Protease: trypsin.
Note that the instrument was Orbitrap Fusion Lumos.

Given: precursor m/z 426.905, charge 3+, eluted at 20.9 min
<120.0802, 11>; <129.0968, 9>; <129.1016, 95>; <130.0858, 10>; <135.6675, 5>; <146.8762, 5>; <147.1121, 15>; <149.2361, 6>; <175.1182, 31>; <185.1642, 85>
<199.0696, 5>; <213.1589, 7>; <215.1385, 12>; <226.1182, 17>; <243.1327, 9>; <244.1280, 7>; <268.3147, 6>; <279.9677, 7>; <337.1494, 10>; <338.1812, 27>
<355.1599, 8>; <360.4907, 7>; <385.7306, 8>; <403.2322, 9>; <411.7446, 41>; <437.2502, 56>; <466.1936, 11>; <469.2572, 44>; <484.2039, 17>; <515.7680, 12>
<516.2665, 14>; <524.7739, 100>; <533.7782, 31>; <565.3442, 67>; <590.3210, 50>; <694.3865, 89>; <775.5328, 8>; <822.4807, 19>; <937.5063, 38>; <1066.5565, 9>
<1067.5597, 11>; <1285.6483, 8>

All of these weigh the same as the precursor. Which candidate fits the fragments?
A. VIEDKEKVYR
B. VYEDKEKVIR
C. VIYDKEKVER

A, that is, VIEDKEKVYR.

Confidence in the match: 0.99
Fragment ions:
175.1182 y1
185.1642 a2
213.1589 b2
215.1385 internal IE-CO
243.1327 internal IE
244.1280 internal DK
338.1812 y2
403.2322 y6-NH3^2+
411.7446 y6^2+
437.2502 y3
469.2572 y7^2+
524.7739 y8-H2O^2+
533.7782 y8^2+
565.3442 y4
590.3210 y9^2+
694.3865 y5
822.4807 y6
937.5063 y7
1066.5565 y8
1067.5597 y8 iso1